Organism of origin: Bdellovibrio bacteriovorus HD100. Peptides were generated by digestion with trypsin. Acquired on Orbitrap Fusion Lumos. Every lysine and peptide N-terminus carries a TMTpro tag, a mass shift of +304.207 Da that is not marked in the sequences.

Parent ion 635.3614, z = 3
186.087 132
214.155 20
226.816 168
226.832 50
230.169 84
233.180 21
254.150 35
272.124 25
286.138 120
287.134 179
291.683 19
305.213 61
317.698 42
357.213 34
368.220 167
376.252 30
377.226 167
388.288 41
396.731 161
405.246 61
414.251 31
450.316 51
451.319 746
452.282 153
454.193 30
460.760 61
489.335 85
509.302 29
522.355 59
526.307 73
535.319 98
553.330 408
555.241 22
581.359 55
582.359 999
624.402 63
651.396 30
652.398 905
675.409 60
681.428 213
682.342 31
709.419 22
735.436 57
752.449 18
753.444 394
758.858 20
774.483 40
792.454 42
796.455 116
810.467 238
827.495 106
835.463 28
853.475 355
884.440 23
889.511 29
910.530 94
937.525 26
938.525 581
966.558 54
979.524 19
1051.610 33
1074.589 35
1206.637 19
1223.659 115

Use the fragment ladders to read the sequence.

The neutral mass calculated from the precursor m/z 635.3614 and charge 3+ is 1903.062 Da.

Take water plus a proton (19.018) as the start and read the y series from the C-terminus:
y1 451.319: +432.301 = K(+304.21)
y2 582.359: +131.040 = M
y3 681.428: +99.069 = V
y4 796.455: +115.027 = D
y5 853.475: +57.020 = G
y6 966.558: +113.083 = L/I
Whole peptide (MH+) minus the last y ion: 937.51 = a gap, left open

b ladder, starting at 1.007 for a proton, read from the N-terminus:
b1 452.282: +451.275 = F with the terminal +304.21
b2 553.330: +101.048 = T
b3 652.398: +99.068 = V
b4 753.444: +101.046 = T
b5 810.467: +57.023 = G
b6 938.525: +128.058 = Q
b7 1051.610: +113.085 = L/I
b9 1223.659: +172.049 = perhaps D + G (order unknown)
Subtract the last b ion from the whole peptide (MH+, less water): 662.40 = a gap, left open

Matched to FTVTGQLGDVMK, 1903.073 Da calc. The masses do not tell L from I, so that choice is not read from the ladders.

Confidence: 0.90
What each peak is:
| m/z | ion |
|---|---|
| 186.087 | GQ internal |
| 272.124 | GDV internal |
| 286.138 | LGD internal |
| 287.134 | TGQ internal |
| 291.683 | y2^2 |
| 305.213 | whole tag |
| 451.319 | y1 |
| 452.282 | b1 |
| 535.319 | b2-18 |
| 553.330 | b2 |
| 582.359 | y2 |
| 624.402 | a3 |
| 652.398 | b3 |
| 681.428 | y3 |
| 735.436 | b4-18 |
| 753.444 | b4 |
| 792.454 | b5-18 |
| 796.455 | y4 |
| 810.467 | b5 |
| 835.463 | y5-18 |
| 853.475 | y5 |
| 910.530 | a6 |
| 938.525 | b6 |
| 966.558 | y6 |
| 1051.610 | b7 |
| 1206.637 | b9-17 |
| 1223.659 | b9 |